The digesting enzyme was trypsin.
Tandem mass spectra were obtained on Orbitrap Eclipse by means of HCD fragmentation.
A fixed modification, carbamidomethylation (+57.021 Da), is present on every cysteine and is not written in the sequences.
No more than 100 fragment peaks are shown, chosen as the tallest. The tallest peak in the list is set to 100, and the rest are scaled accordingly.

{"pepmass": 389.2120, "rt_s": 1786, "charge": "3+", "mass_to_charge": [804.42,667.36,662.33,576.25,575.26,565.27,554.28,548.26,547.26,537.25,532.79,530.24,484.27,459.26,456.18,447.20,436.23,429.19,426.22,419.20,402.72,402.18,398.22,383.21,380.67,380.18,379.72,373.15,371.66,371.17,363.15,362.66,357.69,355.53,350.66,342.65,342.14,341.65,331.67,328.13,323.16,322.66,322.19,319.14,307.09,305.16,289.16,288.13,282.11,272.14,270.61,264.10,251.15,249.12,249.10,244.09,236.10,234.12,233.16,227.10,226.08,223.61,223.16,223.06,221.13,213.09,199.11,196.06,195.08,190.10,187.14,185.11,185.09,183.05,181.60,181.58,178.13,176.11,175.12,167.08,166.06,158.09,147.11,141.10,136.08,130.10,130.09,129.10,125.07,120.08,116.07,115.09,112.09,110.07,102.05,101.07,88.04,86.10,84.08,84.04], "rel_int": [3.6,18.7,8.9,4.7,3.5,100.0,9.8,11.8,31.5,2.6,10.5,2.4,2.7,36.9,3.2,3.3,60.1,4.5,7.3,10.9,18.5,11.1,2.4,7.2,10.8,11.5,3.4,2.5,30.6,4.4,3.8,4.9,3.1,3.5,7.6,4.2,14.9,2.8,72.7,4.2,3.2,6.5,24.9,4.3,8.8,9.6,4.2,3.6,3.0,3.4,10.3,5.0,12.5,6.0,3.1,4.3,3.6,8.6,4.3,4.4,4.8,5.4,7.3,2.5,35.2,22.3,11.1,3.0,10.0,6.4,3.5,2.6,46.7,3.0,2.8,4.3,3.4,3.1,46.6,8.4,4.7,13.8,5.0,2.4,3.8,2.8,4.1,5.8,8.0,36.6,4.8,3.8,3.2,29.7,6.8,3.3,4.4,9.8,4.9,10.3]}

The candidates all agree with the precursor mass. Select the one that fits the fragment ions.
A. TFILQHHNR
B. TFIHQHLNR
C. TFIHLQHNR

Best fit: C

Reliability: 99%
Peak assignments: 175.12 (y1) | 459.26 (y7++) | 120.08 (imm. F) | 221.13 (a2) | 110.07 (imm. H) | 667.36 (y5) | 402.72 (y6++) | 158.09 (y1-NH3) | 532.79 (y8++) | 84.04 (imm. Q-NH3) | 554.28 (y4) | 86.10 (imm. L/I) | 426.22 (y3) | 383.21 (parent-H2O+++) | 249.12 (b2) | 289.16 (y2) | 804.42 (y6) | 355.53 (y8+++) | 272.14 (y2-NH3) | 101.07 (imm. Q) | 112.09 (imm. R-NH3) | 537.25 (y4-NH3) | 398.22 (int FIH)